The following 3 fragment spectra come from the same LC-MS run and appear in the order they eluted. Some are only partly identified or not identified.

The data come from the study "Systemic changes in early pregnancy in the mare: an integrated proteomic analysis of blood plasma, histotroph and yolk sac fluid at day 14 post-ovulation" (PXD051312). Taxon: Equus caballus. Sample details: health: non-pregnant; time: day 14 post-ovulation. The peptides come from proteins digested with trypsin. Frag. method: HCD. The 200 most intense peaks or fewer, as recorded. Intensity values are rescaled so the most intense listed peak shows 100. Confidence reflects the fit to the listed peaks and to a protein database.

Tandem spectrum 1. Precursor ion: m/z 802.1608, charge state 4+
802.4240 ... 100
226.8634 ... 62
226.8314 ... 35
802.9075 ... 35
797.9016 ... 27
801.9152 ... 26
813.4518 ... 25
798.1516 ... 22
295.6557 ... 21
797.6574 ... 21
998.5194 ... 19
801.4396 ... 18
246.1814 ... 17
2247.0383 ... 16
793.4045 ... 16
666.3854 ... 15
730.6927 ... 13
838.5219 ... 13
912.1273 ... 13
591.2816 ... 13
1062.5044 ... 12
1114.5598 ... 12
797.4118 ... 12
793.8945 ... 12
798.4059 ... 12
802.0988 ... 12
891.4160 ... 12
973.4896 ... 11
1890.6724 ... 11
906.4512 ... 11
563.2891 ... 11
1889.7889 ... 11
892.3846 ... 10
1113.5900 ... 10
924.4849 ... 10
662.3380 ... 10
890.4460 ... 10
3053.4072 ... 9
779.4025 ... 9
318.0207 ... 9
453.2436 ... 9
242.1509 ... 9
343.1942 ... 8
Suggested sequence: QLTQHAVEGDC[+57.0215]DVRLLKQN[+0.9840]GQFSVSFVK as its M+1 isotope
Probability: 40%
Alternative assignments: QLTQ[+0.9840]HAVEGDC[+57.0215]DVRLLKQNGQFSVSFVK as its M+1 isotope 25%; QLTQHAVEGDC[+57.0215]DVRLLKQNGQFSVSFVK as its M+2 isotope 15%; Q[+0.9840]LTQHAVEGDC[+57.0215]DVRLLKQNGQFSVSFVK as its M+1 isotope 5%
Precursor neutral mass: 3204.614 Da (M+1 peak)
Assignments, assuming the first: y2 246.1814, y6 666.3854, y7 813.4518, y9 998.5194, y24 3+ 912.1273, b2 242.1509, b3 343.1942, y8-NH3 924.4849, b4-H2O 453.2436, b5-NH3 591.2816, b5-H2O 2+ 295.6557, b6-NH3 662.3380, b8-NH3 890.4460, b17-H2O 2+ 973.4896, parent-H2O 4+ 797.4118, parent-NH3 4+ 797.6574, parent-NH3 4+ isotope 797.9016, parent-NH3 4+ 2nd isotope 798.1516, parent-NH3 4+ 3rd isotope 798.4059

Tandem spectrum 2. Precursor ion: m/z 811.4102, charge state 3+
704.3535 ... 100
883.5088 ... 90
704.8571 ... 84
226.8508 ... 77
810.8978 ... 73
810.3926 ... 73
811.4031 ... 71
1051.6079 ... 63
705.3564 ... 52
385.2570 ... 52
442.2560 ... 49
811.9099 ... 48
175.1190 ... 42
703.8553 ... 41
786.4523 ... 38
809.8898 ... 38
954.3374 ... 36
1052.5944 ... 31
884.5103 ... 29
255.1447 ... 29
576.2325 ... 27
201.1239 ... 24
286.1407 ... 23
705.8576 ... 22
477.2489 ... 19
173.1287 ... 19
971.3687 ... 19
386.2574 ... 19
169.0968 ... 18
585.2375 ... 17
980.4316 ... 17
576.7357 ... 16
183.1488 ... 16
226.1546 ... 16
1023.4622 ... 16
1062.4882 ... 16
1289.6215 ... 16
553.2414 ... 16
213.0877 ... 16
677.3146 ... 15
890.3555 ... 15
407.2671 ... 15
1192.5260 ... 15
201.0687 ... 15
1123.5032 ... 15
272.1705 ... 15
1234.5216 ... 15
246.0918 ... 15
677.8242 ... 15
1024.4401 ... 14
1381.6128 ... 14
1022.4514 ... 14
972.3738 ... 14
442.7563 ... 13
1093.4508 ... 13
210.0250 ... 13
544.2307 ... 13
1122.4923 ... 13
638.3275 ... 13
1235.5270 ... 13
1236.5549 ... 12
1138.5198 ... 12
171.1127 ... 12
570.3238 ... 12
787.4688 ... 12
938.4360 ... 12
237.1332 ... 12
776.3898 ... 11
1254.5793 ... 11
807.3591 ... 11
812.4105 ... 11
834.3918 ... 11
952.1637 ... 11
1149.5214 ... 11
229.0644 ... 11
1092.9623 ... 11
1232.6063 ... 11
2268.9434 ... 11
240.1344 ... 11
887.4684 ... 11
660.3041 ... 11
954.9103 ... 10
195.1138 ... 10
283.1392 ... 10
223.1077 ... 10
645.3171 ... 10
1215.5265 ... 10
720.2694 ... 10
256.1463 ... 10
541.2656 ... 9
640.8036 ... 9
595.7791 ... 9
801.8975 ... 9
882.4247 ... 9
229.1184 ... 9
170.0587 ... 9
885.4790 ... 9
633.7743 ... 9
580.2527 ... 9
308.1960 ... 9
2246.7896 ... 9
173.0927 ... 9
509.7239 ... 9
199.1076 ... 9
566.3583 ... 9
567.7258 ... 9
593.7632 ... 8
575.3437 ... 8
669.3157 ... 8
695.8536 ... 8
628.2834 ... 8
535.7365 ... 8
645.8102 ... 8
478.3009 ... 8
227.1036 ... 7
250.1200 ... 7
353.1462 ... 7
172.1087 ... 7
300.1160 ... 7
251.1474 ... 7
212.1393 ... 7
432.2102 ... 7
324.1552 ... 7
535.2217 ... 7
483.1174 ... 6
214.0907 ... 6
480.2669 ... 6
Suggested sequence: C[+39.9949]ASFRDSM[+15.9949]KSIVPAPPLVAC[+57.0215]VK
Probability: 35%
Precursor neutral mass: 2431.209 Da
Assignments: y4 477.2489, y7 786.4523, y8 883.5088, y8 2+ 442.2560, y10 1051.6079, b6 720.2694, b8 954.3374, b10 2+ 585.2375, b12 1381.6128, b10-H2O 2+ 576.2325, parent 3+ 811.4031, int. PPL 308.1960, int. PPLV 407.2671, int. PPLVA 478.3009, int. PPLVAC[+57.0215] 638.3275, y8 2+ isotope 442.7563, b10-H2O 2+ isotope 576.7357, y8 isotope 884.5103

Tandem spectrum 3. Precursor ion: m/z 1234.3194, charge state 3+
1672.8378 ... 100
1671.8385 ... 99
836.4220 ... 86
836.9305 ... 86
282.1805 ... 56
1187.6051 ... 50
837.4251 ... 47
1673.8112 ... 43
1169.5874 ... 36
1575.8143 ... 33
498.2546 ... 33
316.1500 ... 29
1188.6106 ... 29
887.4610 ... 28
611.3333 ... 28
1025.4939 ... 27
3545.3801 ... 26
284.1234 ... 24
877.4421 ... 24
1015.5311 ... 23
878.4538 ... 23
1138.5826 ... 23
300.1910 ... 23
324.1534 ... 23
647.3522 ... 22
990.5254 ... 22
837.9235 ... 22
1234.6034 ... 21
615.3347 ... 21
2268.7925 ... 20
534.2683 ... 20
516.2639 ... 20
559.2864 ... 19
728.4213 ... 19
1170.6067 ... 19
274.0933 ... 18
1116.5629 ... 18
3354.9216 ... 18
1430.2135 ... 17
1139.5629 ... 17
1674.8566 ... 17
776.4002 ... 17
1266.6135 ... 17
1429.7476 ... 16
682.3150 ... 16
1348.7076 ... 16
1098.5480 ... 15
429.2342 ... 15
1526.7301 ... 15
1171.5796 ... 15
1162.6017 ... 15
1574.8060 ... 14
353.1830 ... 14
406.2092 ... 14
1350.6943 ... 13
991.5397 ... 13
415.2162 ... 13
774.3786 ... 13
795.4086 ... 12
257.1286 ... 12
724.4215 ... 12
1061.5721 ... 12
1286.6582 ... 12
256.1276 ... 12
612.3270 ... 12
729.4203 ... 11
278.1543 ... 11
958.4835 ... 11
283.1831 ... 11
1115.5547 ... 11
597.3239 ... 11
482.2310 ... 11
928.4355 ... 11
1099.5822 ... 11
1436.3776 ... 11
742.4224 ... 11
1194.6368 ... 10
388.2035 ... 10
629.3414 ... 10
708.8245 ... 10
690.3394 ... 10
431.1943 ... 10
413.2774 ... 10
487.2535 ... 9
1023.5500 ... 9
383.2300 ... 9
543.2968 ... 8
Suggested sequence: VSLLSDLLPADFKSQLQTAPPEWTALTEIQQMK as its M+2 isotope
Probability: 70%
Alternative assignments: VSLLSDLLPADFKSQLQ[+0.9840]TAPPEWTALTEIQQMK as its M+1 isotope 15%; VSLLSDLLPADFKSQ[+0.9840]LQTAPPEWTALTEIQQMK as its M+1 isotope 10%
Precursor neutral mass: 3699.936 Da (M+2 peak)
Assignments, assuming the first: y2 278.1543, y3 406.2092, y4 534.2683, y5 647.3522, y6 776.4002, y7 877.4421, y8 990.5254, y9 1061.5721, y10 1162.6017, y11 1348.7076, y13 1574.8060, y14 1671.8385, y14 2+ 836.4220, y25 2+ 1429.7476, b3 300.1910, b4 413.2774, b6 615.3347, b7 728.4213, y3-H2O 388.2035, y8-NH3 2+ 487.2535, y19-NH3 2+ 1098.5480, b3-H2O 282.1805, b6-H2O 597.3239, int. PAD 284.1234, int. LSD 316.1500, int. PPE 324.1534, int. ALTE 415.2162, int. LLSD 429.2342, int. PADF 431.1943, int. PADFK 559.2864, int. PPEWTA 682.3150, b3-H2O isotope 283.1831, b7 isotope 729.4203, y14 2+ isotope 836.9305, y14 2+ 2nd isotope 837.4251, y14 2+ 3rd isotope 837.9235, y13 isotope 1575.8143, y14 isotope 1672.8378